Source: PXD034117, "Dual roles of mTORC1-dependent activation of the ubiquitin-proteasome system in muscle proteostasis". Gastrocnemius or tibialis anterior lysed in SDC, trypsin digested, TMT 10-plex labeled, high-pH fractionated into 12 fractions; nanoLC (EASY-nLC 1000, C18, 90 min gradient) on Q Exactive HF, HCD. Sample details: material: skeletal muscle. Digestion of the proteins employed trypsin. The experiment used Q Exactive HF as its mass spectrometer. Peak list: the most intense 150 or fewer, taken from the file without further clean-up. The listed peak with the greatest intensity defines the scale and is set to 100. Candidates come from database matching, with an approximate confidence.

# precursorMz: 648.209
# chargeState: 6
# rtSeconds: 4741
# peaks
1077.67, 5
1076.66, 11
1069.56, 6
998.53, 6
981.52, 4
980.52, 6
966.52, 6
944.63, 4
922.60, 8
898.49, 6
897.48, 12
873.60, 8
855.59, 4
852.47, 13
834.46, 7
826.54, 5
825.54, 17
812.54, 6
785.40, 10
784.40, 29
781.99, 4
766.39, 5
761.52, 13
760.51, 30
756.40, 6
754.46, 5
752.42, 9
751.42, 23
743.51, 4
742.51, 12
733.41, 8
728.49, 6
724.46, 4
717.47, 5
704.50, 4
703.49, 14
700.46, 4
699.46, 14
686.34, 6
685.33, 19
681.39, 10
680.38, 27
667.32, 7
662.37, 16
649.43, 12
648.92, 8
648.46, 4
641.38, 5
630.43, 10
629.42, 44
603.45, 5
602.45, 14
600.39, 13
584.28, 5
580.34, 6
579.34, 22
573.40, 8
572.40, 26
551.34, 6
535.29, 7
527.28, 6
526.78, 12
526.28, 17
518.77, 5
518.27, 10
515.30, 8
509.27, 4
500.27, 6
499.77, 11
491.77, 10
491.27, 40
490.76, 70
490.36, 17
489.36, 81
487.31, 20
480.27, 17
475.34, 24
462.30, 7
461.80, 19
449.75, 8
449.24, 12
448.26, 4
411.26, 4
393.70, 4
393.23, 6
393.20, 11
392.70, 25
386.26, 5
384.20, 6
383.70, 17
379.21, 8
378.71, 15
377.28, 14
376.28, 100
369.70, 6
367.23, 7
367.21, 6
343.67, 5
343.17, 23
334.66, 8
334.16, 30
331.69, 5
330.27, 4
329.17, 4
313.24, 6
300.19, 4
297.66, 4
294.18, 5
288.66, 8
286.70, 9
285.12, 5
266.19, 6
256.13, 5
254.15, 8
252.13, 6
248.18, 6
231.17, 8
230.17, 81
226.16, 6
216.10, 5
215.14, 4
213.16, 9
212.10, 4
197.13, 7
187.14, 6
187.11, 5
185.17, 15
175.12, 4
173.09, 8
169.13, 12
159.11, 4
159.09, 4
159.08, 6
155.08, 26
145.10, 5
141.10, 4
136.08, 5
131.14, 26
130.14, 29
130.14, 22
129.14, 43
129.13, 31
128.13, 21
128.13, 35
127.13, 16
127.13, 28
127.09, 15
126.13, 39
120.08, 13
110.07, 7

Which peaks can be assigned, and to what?
376.28: y1, 475.34: y2, 572.40: y3, 286.70: y3^2, 629.42: y4, 728.49: y5, 825.54: y6, 922.60: y7, 461.80: y7^2, 1076.66: y9, 717.47: y10^2, 781.99: y11^2, 393.23: b1, 480.27: b2, 579.34: b3, 680.38: b4, 751.42: b5, 852.47: b6, 966.52: b7, 662.37: b4-H2O, 733.41: b5-H2O, 834.46: b6-H2O, 551.34: a3, 216.10: internal SAG, 252.13: internal PGP, 254.15: internal PVG, 294.18: internal PPV, 300.19: internal LSV, 448.26: internal PGPPV, 600.39: internal LEK[+229.1629], 641.38: internal EK[+229.1629]PG, 699.46: internal VLEK[+229.1629], 136.08: Y immonium, 230.17: cleaved tag, 126.13: reporter ion, 127.13: reporter ion, 127.13: reporter ion, 128.13: reporter ion, 128.13: reporter ion, 129.13: reporter ion, 129.14: reporter ion, 130.14: reporter ion, 130.14: reporter ion, 131.14: reporter ion, 231.17: cleaved tag 13C, 377.28: y1 13C, 462.30: y7^2 13C, 573.40: y3 13C, 580.34: b3 13C, 681.39: b4 13C, 700.46: internal VLEK[+229.1629] 13C, 752.42: b5 13C, 826.54: y6 13C, 1077.67: y9 13C

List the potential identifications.
[+229.1629]-YSVTATNSAGTATENLSVIVLEK[+229.1629]PGPPVGPVK[+229.1629], 0.99

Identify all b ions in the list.
b1, b2, b3, b4, b5, b6 and b7.

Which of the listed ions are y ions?
y1, y2, y3, y4, y5, y6, y7, y9, y10 and y11.

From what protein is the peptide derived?
Titin (Ttn, A2ASS6), residues 26171 to 26202.

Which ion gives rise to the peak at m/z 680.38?
m/z 680.38 is due to b4, that is, the first 4 residues (YSVT), charge 1+.